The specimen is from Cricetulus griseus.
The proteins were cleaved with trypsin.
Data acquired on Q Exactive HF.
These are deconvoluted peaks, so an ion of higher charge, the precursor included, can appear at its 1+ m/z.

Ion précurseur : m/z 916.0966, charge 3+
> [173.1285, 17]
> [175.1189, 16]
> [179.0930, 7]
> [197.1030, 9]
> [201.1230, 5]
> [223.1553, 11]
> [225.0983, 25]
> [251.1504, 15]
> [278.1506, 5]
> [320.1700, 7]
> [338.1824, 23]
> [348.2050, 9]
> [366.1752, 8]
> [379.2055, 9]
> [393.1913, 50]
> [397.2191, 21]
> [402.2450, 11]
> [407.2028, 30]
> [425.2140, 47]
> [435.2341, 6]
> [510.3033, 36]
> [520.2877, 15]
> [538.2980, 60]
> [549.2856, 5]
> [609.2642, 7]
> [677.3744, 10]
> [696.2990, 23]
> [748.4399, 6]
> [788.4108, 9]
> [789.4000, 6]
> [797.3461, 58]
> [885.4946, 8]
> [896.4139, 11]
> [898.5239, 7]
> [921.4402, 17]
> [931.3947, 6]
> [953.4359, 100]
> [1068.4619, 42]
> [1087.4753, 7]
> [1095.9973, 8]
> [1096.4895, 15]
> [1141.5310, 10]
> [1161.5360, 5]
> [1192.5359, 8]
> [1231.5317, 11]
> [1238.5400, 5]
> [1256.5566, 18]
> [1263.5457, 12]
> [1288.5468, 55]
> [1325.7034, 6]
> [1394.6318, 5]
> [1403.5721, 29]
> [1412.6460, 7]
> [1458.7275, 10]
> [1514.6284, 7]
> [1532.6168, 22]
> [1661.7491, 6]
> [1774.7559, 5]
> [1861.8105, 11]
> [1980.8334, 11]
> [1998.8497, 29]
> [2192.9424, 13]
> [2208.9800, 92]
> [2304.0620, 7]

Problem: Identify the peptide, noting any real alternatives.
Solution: SLSHLPLHSNKEDGYDGVTSTDSMR
Posterior probability: 99%

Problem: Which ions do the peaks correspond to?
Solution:
mz,ion
173.1285,a2
175.1189,y1
197.1030,internal SH-28
201.1230,b2
223.1553,internal HL-28
225.0983,internal SH
251.1504,internal HL
320.1700,internal LSH-18
338.1824,internal LSH
348.2050,internal HLP
393.1913,y3
397.2191,a4
407.2028,b4-18
425.2140,b4
435.2341,internal SHLP
510.3033,a5
520.2877,b5-18
538.2980,b5
609.2642,y5
677.3744,internal PLHSNK
696.2990,y6
748.4399,b7
797.3461,y7
885.4946,b8
896.4139,y8
931.3947,y17^2
953.4359,y9
1068.4619,y10
1095.9973,y20-18^2
1096.4895,y20-17^2
1161.5360,y21^2
1231.5317,y11
1288.5468,y12
1325.7034,b12-18
1403.5721,y13
1458.7275,b13
1532.6168,y14
1774.7559,y16
1980.8334,y18-18
1998.8497,y18
2208.9800,y20
2304.0620,y21-18

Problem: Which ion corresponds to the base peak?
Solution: The peak at m/z 953.4359 is assigned to y9, which represents the last 9 residues (GVTSTDSMR), charge 1+.

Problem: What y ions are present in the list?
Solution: y1, y3, y5, y6, y7, y8, y9, y10, y11, y12, y13, y14, y16, y17, y18, y20 and y21.

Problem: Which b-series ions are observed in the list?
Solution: b2, b4, b5, b7, b8 and b13.